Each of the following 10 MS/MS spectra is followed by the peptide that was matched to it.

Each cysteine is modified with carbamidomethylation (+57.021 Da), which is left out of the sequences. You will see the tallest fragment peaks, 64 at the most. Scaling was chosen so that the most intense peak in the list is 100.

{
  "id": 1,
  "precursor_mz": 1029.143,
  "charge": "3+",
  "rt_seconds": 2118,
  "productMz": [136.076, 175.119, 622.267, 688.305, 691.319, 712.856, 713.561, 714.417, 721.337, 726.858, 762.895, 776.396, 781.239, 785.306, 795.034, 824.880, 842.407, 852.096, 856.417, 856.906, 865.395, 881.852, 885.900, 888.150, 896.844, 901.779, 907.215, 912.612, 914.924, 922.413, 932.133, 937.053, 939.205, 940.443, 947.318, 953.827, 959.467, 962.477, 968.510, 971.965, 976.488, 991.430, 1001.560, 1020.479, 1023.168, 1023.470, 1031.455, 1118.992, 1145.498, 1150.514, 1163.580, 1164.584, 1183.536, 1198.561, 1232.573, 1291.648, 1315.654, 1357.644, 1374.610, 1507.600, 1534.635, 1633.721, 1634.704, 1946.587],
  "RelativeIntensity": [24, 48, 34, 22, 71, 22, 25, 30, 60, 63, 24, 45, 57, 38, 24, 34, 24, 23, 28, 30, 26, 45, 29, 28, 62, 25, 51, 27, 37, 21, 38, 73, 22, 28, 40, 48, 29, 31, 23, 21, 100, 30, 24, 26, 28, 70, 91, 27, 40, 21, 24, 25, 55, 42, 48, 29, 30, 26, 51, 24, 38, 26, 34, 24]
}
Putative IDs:
  FSSYHVKTAFFHVCTQNPQDSQWDR [90%]
Calculated monoisotopic mass: 3084.3937 Da | Protein match: Cyclic GMP-AMP synthase (CGAS, Q8N884)
Fragment assignments: Imm-Y 136.076 | y1 175.119 | b5 622.267 | y5 691.319 | b6 721.337 | b12²⁺ 726.858 | b13²⁺ 776.396 | b14²⁺ 856.417 | y14²⁺ 885.900 | parent-NH3³⁺ 1023.470 | y8 1031.455 | y18²⁺ 1118.992 | y9 1145.498 | y20²⁺ 1232.573 | b11 1315.654 | y11 1374.610 | y12 1534.635 | y13 1633.721

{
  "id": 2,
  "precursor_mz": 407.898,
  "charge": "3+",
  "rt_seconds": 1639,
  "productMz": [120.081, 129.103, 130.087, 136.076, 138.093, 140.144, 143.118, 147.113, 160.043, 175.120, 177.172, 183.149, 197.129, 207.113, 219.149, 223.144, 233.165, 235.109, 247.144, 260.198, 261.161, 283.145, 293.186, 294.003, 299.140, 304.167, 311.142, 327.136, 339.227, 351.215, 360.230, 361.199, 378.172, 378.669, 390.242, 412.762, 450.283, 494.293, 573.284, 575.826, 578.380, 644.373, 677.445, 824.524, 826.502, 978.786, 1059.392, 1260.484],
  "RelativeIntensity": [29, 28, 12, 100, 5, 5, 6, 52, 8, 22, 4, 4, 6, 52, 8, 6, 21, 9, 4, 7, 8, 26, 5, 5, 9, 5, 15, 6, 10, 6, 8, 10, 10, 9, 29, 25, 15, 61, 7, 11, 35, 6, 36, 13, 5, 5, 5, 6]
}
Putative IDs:
  AYYFVKFKR [99%]
Calculated monoisotopic mass: 1220.6706 Da | Protein match: Cyclic GMP-AMP synthase (CGAS, Q8N884)
Fragment assignments: Imm-F 120.081 | Imm-Y 136.076 | y1 175.120 | a2 207.113 | internal FV-CO 219.149 | b2 235.109 | internal FV 247.144 | internal YF-CO 283.145 | internal YY-CO 299.140 | internal YF 311.142 | internal YY 327.136 | y5²⁺ 339.227 | y6²⁺ 412.762 | y3 450.283 | y7²⁺ 494.293 | y8²⁺ 575.826 | y4 578.380 | y5 677.445 | y6 824.524

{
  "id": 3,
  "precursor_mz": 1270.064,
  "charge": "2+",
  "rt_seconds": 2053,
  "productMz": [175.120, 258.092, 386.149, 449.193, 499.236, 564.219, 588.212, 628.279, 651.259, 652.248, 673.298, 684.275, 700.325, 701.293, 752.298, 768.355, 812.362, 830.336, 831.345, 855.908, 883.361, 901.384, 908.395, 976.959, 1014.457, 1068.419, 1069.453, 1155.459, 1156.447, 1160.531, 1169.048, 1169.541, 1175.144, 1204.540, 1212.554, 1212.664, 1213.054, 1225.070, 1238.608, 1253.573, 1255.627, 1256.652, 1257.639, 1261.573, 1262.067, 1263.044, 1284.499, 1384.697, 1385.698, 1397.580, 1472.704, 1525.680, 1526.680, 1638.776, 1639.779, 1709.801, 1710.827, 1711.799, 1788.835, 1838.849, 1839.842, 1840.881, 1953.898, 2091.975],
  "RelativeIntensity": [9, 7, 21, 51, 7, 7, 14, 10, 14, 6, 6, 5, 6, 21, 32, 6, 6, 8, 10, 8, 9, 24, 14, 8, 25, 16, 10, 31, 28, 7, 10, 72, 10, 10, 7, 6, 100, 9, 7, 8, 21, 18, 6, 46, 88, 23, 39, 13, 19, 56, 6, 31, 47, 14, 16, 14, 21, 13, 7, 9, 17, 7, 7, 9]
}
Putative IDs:
  DSPCQLEALKLESCGVTSDNCR [99%]
Calculated monoisotopic mass: 2538.1149 Da | Protein match: Ribonuclease inhibitor (RNH1, P13489)
Fragment assignments: y1 175.120 | internal PC 258.092 | internal PCQ 386.149 | y3 449.193 | internal PCQL 499.236 | y4 564.219 | b5 588.212 | internal PCQLE 628.279 | y5 651.259 | a6 673.298 | b6-NH3 684.275 | b6 701.293 | y6 752.298 | b7 830.336 | b8-H2O 883.361 | b8 901.384 | y8 908.395 | b9 1014.457 | y9 1068.419 | y10 1155.459 | y20-NH3²⁺ 1160.531 | y20²⁺ 1169.048 | y21²⁺ 1212.554 | b11-NH3 1238.608 | b11 1255.627 | parent-NH3²⁺ 1261.573 | parent-NH3²⁺ M+1 1262.067 | y11 1284.499 | b12 1384.697 | b12 M+1 1385.698 | y12 1397.580 | y13 1525.680 | y13 M+1 1526.680 | y14 1638.776 | y14 M+1 1639.779 | y15 1709.801 | y16 1838.849 | y16 M+1 1839.842

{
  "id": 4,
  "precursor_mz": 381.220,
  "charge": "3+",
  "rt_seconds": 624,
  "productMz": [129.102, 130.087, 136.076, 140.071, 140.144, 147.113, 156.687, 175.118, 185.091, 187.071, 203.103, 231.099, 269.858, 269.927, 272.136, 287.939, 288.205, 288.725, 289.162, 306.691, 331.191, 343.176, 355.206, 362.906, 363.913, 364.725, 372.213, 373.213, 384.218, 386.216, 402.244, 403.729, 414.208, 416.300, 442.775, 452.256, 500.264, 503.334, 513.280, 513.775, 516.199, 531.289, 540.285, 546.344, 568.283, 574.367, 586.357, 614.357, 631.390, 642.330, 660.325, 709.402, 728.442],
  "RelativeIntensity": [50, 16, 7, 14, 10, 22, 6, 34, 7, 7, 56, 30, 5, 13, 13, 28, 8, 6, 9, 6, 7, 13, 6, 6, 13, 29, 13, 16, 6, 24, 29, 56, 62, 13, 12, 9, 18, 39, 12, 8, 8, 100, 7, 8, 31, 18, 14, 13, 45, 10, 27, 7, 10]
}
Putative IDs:
  RDAAPGASKLR [99%]
Calculated monoisotopic mass: 1140.6364 Da | Protein match: Cyclic GMP-AMP synthase (CGAS, Q8N884)
Fragment assignments: y1 175.118 | b2 272.136 | y2 288.205 | b3 343.176 | y7²⁺ 364.725 | a4 386.216 | b4 414.208 | y3 416.300 | y4 503.334 | b6 568.283 | y5 574.367 | y6-NH3 614.357 | y6 631.390 | y7 728.442

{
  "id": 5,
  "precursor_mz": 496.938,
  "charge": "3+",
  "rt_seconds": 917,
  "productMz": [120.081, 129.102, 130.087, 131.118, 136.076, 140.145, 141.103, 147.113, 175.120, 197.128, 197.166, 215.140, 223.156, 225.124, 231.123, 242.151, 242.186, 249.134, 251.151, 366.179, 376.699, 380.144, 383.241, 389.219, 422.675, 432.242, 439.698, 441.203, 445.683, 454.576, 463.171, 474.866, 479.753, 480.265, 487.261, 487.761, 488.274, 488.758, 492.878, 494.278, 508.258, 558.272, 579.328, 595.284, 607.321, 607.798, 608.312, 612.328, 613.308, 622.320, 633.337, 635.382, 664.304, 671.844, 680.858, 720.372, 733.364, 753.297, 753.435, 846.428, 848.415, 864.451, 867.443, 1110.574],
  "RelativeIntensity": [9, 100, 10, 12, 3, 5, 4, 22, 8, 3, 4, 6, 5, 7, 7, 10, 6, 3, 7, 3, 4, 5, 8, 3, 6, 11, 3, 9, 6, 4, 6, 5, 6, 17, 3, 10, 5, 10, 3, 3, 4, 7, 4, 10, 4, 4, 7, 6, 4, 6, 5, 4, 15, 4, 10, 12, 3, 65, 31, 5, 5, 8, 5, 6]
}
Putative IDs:
  KHLDKFSSYHVK [99%]
Calculated monoisotopic mass: 1487.7885 Da | Protein match: Cyclic GMP-AMP synthase (CGAS, Q8N884)
Fragment assignments: Imm-F 120.081 | y1-H2O 129.102 | y1-NH3 130.087 | Imm-Y 136.076 | y1 147.113 | b2-NH3 249.134 | y3 383.241 | b4 494.278 | y10²⁺ 612.328 | b10-H2O²⁺ 613.308 | b10²⁺ 622.320 | y5 633.337 | b11²⁺ 671.844 | y11²⁺ 680.858 | y6 720.372 | y7 867.443 | y9 1110.574

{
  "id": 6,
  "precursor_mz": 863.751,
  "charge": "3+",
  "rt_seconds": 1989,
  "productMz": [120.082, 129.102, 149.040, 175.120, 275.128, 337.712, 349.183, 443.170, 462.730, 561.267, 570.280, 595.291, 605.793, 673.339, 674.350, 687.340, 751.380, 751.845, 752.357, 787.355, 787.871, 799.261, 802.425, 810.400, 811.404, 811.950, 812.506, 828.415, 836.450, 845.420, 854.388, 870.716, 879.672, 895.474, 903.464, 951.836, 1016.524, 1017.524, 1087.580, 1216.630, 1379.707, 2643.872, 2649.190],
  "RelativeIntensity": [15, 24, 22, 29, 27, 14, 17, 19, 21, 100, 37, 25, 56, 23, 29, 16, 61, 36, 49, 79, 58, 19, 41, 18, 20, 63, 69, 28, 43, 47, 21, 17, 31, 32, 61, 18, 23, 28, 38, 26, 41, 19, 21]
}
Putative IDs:
  HHLDLGHNSQAYEALTQIPDSSR [99%]
Calculated monoisotopic mass: 2588.2368 Da | Protein match: Nuclear pore complex protein Nup160 (NUP160, Q12769)
Fragment assignments: y1 175.120 | b2 275.128 | y3 349.183 | b8²⁺ 462.730 | y5 561.267 | b10²⁺ 570.280 | b11²⁺ 605.793 | b6 673.339 | y6 674.350 | b13²⁺ 751.845 | b14²⁺ 787.355 | y7 802.425 | b7 810.400 | y8 903.464 | y9 1016.524 | y9 M+1 1017.524 | y10 1087.580 | y11 1216.630 | y12 1379.707

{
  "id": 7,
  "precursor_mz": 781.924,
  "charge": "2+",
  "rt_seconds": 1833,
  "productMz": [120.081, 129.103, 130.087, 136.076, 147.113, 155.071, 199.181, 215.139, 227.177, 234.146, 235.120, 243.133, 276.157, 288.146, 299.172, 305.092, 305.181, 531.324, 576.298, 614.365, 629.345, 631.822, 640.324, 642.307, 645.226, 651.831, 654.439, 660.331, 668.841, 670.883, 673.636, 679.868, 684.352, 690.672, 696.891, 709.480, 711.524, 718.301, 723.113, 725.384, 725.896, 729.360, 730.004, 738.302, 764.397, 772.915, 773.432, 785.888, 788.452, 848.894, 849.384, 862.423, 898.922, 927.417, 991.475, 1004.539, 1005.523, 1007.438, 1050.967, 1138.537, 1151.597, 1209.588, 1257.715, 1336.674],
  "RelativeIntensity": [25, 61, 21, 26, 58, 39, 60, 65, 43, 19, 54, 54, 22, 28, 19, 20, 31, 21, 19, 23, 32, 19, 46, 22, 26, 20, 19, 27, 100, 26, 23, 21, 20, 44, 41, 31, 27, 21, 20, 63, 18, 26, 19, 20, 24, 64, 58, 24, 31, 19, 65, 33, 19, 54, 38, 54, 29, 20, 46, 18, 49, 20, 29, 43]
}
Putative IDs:
  LLGQFSEKELAAEK [99%]
Calculated monoisotopic mass: 1561.8352 Da | Protein match: Biliverdin reductase A (BLVRA, P53004)
Fragment assignments: Imm-F 120.081 | y1-H2O 129.103 | y1-NH3 130.087 | y1 147.113 | a2 199.181 | b2 227.177 | y2 276.157 | internal LGQ 299.172 | y5 531.324 | y10²⁺ 576.298 | y11-NH3²⁺ 631.822 | y11²⁺ 640.324 | y12-NH3²⁺ 660.331 | y12²⁺ 668.841 | y13²⁺ 725.384 | parent-H2O²⁺ 772.915 | y7 788.452 | y9 1004.539 | y10 1151.597 | y12 1336.674

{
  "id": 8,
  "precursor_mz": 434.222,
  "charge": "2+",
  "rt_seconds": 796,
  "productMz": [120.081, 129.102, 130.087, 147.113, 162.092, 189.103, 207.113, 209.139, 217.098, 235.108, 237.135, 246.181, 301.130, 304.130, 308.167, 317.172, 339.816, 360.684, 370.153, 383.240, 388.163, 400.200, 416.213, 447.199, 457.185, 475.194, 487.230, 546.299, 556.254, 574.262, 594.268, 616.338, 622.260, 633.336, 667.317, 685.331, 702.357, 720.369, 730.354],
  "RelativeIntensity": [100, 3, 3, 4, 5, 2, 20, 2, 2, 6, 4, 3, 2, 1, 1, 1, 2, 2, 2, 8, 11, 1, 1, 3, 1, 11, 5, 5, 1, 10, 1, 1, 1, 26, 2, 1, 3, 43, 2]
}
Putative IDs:
  FSSYHVK [99%]
Calculated monoisotopic mass: 866.4287 Da | Protein match: Cyclic GMP-AMP synthase (CGAS, Q8N884)
Fragment assignments: Imm-F 120.081 | y1-H2O 129.102 | y1-NH3 130.087 | y1 147.113 | a2 207.113 | internal HV-CO 209.139 | b2-H2O 217.098 | b2 235.108 | internal HV 237.135 | y2 246.181 | internal YH 301.130 | b3-H2O 304.130 | y5-H2O²⁺ 308.167 | y5²⁺ 317.172 | y6²⁺ 360.684 | internal SYH-H2O 370.153 | y3 383.240 | internal SYH 388.163 | internal YHV 400.200 | internal SSYH 475.194 | internal SYHV 487.230 | y4 546.299 | a5 594.268 | b5 622.260 | y5 633.336 | y6-H2O 702.357 | y6 720.369

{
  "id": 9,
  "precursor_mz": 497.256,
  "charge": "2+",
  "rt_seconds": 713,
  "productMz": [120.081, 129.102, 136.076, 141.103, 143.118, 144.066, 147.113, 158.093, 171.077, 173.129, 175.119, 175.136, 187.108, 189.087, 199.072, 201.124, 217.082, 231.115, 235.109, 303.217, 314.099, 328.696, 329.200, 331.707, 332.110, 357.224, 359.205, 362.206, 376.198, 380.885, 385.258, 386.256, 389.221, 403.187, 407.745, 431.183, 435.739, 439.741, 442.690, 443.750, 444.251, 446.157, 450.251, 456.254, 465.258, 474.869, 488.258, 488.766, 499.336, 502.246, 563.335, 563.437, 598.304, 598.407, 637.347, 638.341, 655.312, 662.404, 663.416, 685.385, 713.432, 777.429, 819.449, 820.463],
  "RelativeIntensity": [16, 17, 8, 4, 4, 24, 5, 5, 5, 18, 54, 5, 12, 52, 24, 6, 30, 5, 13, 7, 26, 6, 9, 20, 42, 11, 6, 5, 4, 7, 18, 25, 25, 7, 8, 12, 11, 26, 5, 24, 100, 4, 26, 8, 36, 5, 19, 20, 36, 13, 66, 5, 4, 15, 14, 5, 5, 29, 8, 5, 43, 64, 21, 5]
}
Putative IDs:
  DTDVIM[Oxidation]KR [99%]
Calculated monoisotopic mass: 992.4961 Da | Protein match: Cyclic GMP-AMP synthase (CGAS, Q8N884)
Fragment assignments: y1-NH3 158.093 | y1 175.119 | a2 189.087 | b2-H2O 199.072 | b2 217.082 | y2 303.217 | b3-H2O 314.099 | y5²⁺ 331.707 | b3 332.110 | y6²⁺ 389.221 | a4 403.187 | y7-CH4SO²⁺ 407.745 | b4 431.183 | y7²⁺ 439.741 | y3 450.251 | parent-CH4SO²⁺ 465.258 | parent-H2O²⁺ 488.258 | y4-CH4SO 499.336 | y4 563.335 | y5-CH4SO 598.407 | y5 662.404 | y6-CH4SO 713.432 | y6 777.429

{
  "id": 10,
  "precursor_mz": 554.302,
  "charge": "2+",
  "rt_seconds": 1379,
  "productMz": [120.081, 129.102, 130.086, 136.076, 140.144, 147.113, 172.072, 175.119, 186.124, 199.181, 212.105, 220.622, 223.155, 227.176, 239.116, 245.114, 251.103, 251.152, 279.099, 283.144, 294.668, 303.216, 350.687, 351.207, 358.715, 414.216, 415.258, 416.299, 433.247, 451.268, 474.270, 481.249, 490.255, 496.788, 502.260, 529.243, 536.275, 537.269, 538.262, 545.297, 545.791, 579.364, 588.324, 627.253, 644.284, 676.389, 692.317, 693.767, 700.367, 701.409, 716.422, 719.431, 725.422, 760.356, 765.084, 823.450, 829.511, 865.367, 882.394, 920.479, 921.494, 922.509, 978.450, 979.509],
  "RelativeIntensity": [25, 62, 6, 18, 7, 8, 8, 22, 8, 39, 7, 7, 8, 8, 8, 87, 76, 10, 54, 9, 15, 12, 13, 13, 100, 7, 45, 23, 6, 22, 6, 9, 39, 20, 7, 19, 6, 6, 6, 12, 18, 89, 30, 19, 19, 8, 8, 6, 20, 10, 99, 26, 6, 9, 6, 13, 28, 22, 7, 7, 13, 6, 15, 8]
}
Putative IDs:
  DYLHYIRK [99%]
Calculated monoisotopic mass: 1106.5873 Da | Protein match: Small ribosomal subunit protein uS17 (RPS11, P62280)
Fragment assignments: y1-H2O 129.102 | y1-NH3 130.086 | Imm-Y 136.076 | y1 147.113 | internal LH-CO 223.155 | a2 251.103 | internal LH 251.152 | b2 279.099 | y2 303.216 | y5²⁺ 358.715 | internal YLH 414.216 | y6²⁺ 415.258 | y3 416.299 | b7²⁺ 481.249 | y7²⁺ 496.788 | b4 529.243 | parent-H2O²⁺ 545.297 | parent-NH3²⁺ 545.791 | y4 579.364 | y5 716.422 | y6 829.511

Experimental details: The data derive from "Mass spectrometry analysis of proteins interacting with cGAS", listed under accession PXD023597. Source species: Homo sapiens. Cell lysates immunoprecipitated with S-protein agarose; eluates separated by SDS-PAGE, whole lane cut into 2-mm slices, trypsin-digested, analysed by LC-MS/MS on an Orbitrap Elite; searched with Proteome Discoverer 2.3 against human UniProt. Experimental condition: strain: HEK293A; material: cell lysate immunoprecipitate; extract: S-protein agarose pull-down, SDS-PAGE gel slices, trypsin digest. The protease used was trypsin. Measured on LTQ Orbitrap Elite (HCD).